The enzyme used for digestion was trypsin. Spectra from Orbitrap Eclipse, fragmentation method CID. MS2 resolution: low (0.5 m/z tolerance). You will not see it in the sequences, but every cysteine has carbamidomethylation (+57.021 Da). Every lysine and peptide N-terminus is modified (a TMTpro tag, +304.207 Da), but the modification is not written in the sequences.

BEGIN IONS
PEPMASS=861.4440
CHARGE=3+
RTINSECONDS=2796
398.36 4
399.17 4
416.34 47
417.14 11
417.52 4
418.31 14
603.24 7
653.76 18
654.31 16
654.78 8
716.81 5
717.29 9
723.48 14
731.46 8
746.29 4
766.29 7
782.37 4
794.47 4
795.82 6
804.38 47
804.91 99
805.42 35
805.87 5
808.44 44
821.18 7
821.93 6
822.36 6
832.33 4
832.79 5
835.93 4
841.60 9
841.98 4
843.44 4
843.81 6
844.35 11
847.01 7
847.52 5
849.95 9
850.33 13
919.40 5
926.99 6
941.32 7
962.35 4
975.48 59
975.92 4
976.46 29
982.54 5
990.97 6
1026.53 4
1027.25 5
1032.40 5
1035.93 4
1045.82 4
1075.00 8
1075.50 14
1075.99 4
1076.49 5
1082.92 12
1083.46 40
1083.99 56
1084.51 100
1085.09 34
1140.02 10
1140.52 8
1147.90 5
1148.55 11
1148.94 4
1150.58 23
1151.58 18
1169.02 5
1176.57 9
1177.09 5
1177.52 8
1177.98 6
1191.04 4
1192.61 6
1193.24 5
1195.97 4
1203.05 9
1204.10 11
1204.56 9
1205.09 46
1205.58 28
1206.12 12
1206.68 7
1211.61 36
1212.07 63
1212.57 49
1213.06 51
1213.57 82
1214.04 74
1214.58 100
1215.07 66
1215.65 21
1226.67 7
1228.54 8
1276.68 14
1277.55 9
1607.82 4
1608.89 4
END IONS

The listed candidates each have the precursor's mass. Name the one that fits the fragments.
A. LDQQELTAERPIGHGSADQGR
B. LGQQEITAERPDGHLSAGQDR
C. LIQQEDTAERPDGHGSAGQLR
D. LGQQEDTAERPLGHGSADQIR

Candidate D, LGQQEDTAERPLGHGSADQIR. The b and y ion matches total 8 for A, 14 for B, 10 for C and 22 for D.

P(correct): 99%
Fragment annotation:
- 416.34: y3
- 746.29: y7
- 1150.58: y11
- 653.76: y12 2+
- 1607.82: y15
- 804.91: y15 2+
- 1083.46: y20 2+
- 418.31: b1
- 603.24: b3
- 731.46: b4
- 975.48: b6
- 1276.68: b9
- 821.93: b12 2+
- 850.33: b13 2+
- 1026.53: b17 2+
- 1084.51: b18 2+
- 1148.55: b19 2+
- 1205.09: b20 2+
- 843.44: b5-NH3
- 841.60: b13-H2O 2+
- 717.29: b10 2+ or b18-H2O 3+
- 1075.50: b18-NH3 2+ or b18-H2O 2+
- 417.14: y3 iso1
- 1151.58: y11 iso1
- 1277.55: b9 iso1
- 1608.89: y15 iso1